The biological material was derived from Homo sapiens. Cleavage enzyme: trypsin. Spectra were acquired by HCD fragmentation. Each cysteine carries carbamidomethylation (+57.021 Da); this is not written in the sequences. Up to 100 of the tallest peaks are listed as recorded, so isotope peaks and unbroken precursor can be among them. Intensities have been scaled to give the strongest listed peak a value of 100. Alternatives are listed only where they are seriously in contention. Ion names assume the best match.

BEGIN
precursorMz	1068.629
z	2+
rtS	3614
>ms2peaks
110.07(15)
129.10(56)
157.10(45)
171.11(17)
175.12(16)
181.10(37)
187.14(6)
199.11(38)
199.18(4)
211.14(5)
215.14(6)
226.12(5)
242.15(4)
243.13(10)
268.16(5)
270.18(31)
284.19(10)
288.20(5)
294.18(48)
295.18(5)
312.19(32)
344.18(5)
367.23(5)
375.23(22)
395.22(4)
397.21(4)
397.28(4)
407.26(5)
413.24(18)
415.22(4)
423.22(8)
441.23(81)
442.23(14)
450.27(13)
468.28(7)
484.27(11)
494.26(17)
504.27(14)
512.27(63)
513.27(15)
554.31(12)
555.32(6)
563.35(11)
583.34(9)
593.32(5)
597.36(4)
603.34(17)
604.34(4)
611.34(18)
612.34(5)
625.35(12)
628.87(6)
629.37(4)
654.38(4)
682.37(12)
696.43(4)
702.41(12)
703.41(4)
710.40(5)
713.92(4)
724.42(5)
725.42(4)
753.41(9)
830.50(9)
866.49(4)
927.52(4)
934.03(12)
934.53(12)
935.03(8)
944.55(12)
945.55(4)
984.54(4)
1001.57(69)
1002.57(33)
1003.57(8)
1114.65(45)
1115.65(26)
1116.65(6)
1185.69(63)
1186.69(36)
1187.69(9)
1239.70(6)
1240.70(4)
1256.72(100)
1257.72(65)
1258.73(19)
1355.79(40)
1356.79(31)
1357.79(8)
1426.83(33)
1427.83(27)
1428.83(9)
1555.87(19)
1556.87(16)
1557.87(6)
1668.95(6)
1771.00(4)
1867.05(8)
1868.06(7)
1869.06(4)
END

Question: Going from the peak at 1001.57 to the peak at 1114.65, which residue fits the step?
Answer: The match is leucine or isoleucine (L/I): gap 113.08, residue mass 113.08.

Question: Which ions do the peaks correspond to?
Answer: 175.12 y1; 288.20 y2; 375.23 y3; 504.27 y4; 603.34 y5; 702.41 y6; 830.50 y7; 944.55 y8; 1001.57 y9; 1114.65 y10; 1185.69 y11; 1256.72 y12; 628.87 y12^2; 1355.79 y13; 1426.83 y14; 713.92 y14^2; 1555.87 y15; 1668.95 y16; 1867.05 y18; 934.03 y18^2; 157.10 b1; 270.18 b2; 367.23 b3; 468.28 b4; 710.40 b6; 927.52 y8-NH3; 984.54 y9-NH3; 1239.70 y12-NH3; 450.27 b4-H2O; 563.35 b5-H2O; 129.10 a1; 171.11 internal AV; 181.10 internal PT-H2O; 187.14 internal TL-CO; 199.11 internal PT; 211.14 internal LP; 215.14 internal TL; 242.15 internal AVA; 243.13 internal LE; 294.18 internal LPT-H2O; 312.19 internal LPT; 344.18 internal TLE; 413.24 internal LEAV; 415.22 internal TLEA; 441.23 internal PTLE; 512.27 internal PTLEA; 611.34 internal PTLEAV; 295.18 internal LPT-H2O isotope; 442.23 internal PTLE isotope; 513.27 internal PTLEA isotope; 604.34 y5 isotope; 612.34 internal PTLEAV isotope; 629.37 y12^2 isotope; 703.41 y6 isotope; 934.53 y18^2 isotope; 935.03 y18^2 2nd isotope; 945.55 y8 isotope; 1002.57 y9 isotope; 1003.57 y9 2nd isotope; 1115.65 y10 isotope; 1116.65 y10 2nd isotope; 1186.69 y11 isotope; 1187.69 y11 2nd isotope; 1240.70 y12-NH3 isotope; 1257.72 y12 isotope; 1258.73 y12 2nd isotope; 1356.79 y13 isotope; 1357.79 y13 2nd isotope; 1427.83 y14 isotope; 1428.83 y14 2nd isotope; 1556.87 y15 isotope; 1557.87 y15 2nd isotope; 1868.06 y18 isotope; 1869.06 y18 2nd isotope

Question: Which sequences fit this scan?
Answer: [Carbamyl]-ILPTLEAVAALGNKVVESLR
Assignment confidence: secure, 99%

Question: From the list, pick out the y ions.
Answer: y1, y2, y3, y4, y5, y6, y7, y8, y9, y10, y11, y12, y13, y14, y15, y16 and y18.

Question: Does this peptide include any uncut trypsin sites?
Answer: Missed cleavage count: 1; located after K14.

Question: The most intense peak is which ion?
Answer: m/z: 1256.72 | Ion: y12 | Description: the last 12 residues (AALGNKVVESLR), charge 1+